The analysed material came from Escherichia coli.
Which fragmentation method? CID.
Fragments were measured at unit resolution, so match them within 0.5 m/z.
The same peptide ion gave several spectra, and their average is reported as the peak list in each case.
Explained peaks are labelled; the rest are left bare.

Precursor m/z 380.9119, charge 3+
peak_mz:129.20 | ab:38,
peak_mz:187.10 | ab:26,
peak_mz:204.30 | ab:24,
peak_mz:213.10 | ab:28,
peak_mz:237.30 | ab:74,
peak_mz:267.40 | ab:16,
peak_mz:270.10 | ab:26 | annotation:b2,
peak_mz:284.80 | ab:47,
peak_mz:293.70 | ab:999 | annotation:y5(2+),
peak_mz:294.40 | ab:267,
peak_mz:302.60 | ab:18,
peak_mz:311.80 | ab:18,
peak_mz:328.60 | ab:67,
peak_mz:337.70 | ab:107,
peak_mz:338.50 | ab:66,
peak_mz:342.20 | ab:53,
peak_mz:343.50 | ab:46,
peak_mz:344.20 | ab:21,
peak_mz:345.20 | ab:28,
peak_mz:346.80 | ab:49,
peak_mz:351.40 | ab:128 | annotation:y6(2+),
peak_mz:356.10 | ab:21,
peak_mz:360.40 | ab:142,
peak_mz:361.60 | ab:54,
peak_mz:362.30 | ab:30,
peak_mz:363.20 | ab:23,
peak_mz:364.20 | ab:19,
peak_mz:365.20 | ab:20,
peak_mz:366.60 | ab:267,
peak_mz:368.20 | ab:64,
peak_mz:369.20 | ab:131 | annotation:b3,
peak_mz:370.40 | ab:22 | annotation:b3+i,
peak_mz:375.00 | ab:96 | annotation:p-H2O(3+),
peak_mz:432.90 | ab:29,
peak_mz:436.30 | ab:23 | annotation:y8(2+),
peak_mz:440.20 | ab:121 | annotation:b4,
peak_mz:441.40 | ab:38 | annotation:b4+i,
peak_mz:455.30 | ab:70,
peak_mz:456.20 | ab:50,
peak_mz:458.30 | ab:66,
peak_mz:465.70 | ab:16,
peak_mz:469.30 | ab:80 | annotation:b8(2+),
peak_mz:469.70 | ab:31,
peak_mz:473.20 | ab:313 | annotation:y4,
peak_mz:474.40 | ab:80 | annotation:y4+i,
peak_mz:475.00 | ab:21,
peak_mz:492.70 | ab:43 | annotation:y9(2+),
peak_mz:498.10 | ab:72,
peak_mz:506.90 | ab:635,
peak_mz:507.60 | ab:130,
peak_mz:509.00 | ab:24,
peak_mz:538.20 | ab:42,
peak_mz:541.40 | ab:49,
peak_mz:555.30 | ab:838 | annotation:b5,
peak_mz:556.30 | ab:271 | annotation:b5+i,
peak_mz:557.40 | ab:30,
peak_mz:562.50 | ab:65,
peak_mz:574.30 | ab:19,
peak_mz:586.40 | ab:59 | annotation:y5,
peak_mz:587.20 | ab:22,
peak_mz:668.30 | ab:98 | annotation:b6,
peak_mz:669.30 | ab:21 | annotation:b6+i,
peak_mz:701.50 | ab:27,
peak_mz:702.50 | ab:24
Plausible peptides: {"RLVADLIRGK": 0.99}
Monoisotopic mass: 1139.7139 Da
Intensity explained: 53%
Cleavages seen: 7 of 9
Protein match: Large ribosomal subunit protein uL22 (rplV, P61175)
Location: 18-27
Organism: Escherichia coli
Residues whose order the peaks leave open: I7-R8, G9-K10